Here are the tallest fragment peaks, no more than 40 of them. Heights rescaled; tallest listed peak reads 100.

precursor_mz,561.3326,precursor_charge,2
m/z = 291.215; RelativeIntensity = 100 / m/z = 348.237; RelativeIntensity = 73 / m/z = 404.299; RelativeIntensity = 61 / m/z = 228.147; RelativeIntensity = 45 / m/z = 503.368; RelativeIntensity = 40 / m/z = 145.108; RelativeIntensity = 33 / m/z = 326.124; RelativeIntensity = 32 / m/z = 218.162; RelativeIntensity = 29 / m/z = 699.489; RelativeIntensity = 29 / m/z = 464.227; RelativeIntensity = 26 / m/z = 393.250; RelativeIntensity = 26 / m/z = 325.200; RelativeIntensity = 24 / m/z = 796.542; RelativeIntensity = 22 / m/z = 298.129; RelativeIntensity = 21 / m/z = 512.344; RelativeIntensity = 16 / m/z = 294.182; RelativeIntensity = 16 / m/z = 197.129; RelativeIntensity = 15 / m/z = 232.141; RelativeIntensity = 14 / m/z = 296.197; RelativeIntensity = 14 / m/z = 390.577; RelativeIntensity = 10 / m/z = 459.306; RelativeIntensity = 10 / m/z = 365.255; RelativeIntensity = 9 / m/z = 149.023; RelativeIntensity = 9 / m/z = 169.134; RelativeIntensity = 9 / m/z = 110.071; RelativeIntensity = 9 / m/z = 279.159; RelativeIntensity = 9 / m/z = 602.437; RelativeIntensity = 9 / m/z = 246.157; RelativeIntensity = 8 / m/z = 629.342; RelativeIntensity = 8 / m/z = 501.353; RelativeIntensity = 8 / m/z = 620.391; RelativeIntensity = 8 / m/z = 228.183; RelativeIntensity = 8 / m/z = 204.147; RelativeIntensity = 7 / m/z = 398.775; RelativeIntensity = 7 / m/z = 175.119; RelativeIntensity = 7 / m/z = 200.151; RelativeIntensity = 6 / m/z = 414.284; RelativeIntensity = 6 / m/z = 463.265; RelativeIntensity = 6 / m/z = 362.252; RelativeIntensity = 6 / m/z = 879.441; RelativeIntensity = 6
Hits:
1. (itraq4)-T(ph)PPVVIK(itraq4): 99%
Modified residues: an iTRAQ 4-plex tag on the N-terminus, phosphorylation on T1 and an iTRAQ 4-plex tag on K7; Precursor mass error: +0.5 ppm; Explained intensity: 60%; Backbone bonds with an ion: 6 of 6; Source protein: Synapse-associated protein 1 (SYAP1, Q96A49); Location: 248-254; Organism: Homo sapiens; Measured neutral mass: 1120.651 Da; Residues the ladder does not order: none
Assigned peaks:
mz,ion
145.108,tag ion
169.134,internal PV-CO
197.129,internal PV
291.215,y1+
294.182,internal PPV
296.197,internal PVV
298.129,a1+
325.200,b2-H3PO4+
326.124,b1+
393.250,internal PPVV
398.775,y6++
404.299,y2+
503.368,y3+
512.344,precursor-H3PO4++
602.437,y4+
620.391,b5-H3PO4+
699.489,y5+
796.542,y6+

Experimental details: The biological source of the sample is Homo sapiens. Conditions of this sample: strain: HCT116; material: cells; extract: IMAC phosphopeptide enrichment; itraq mix: metastatic clone (116, 117) and non-metastatic parent clone (114, 115). Protein digestion was performed with trypsin. Spectrometer: LTQ Orbitrap Velos.